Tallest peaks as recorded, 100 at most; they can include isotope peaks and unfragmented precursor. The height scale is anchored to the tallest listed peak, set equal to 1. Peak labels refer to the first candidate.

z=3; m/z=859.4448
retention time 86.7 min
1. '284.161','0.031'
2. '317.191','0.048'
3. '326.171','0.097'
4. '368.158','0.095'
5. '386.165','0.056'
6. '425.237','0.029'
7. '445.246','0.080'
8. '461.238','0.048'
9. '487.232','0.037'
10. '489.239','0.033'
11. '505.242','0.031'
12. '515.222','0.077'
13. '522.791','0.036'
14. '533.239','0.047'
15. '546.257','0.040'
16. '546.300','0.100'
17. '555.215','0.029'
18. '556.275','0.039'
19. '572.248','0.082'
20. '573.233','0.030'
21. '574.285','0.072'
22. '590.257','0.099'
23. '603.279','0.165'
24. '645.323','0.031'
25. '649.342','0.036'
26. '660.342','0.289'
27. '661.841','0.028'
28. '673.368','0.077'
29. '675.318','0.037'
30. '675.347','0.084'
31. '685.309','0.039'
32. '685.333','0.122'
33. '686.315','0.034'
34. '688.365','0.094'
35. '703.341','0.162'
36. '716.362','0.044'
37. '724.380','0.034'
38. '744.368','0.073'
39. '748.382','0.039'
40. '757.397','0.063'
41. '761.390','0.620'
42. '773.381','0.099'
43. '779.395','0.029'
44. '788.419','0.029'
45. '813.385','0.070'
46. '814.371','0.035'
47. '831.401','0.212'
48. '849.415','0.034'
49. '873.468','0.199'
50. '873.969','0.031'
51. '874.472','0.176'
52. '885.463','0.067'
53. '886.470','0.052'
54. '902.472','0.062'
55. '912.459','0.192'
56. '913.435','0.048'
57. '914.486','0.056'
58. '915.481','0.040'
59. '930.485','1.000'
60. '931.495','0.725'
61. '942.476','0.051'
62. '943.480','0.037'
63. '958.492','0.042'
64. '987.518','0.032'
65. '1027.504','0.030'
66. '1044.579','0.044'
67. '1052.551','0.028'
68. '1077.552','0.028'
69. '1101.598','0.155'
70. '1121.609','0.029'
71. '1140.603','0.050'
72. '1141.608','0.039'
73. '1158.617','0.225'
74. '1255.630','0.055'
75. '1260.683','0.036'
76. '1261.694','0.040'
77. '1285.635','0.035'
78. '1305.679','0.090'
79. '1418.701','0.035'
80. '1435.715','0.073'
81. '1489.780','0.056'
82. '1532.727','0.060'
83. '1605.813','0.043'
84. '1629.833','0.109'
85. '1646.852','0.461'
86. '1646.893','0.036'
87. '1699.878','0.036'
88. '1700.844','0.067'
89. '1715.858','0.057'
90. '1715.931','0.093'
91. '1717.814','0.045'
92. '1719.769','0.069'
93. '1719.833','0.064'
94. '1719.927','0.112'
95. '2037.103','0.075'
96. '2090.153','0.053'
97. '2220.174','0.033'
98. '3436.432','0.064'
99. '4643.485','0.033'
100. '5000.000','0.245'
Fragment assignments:
  930.49 b9
  931.50 b9 M+1
  761.39 y7
  1646.85 y16
  660.34 y6
  1158.62 y12
  831.40 b8
  873.47 y17++
  912.46 b9-H2O
  603.28 internal PVEYGG
  703.34 b7
  1101.60 y11
  685.33 b7-H2O
  1629.83 y16-NH3
  546.30 y5
  590.26 b6
  326.17 internal PVE
  368.16 b4-H2O
  675.35 a7
  572.25 b6-H2O
  445.25 y4
  515.22 b5-H2O
  744.37 y7-NH3
  813.39 b8-H2O
  902.47 a9
  1532.73 b15
  914.49 y9-NH3
  386.17 b4
  1255.63 b12
  1140.60 y12-H2O
  913.44 b9-NH3
  317.19 y3
  533.24 b5
  1044.58 y10
  546.26 internal PVEYG
  1141.61 y12-H2O M+1
  522.79 y10++
  1418.70 b13
  814.37 b8-NH3
  873.97 y17++ M+1
  505.24 a5
  1027.50 b10
  573.23 b6-NH3
  425.24 internal VPVE
What it could be:
1) EQGAFGIQVPVEYGGLGLTNTQAAR, 99%
Modifications: none; Elemental formula: C113H178N32O37; Calculated monoisotopic mass: 2575.3031 Da; Precursor error: +3.7 ppm; Share of listed intensity explained: 67%; Backbone bonds with an ion: 16 of 24; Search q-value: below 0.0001; Precursor neutral mass: 2575.313 Da; Residues whose order the peaks leave open: E1-A4, V11-E12, L16-L18, A23-R25

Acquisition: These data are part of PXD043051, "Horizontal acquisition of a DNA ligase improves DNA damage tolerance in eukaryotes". The sample originates from Adineta vaga. Recorded for this sample: material: whole animal soluble protein extract. Peptides were produced with trypsin as the protease. Spectra were acquired on timsTOF Pro.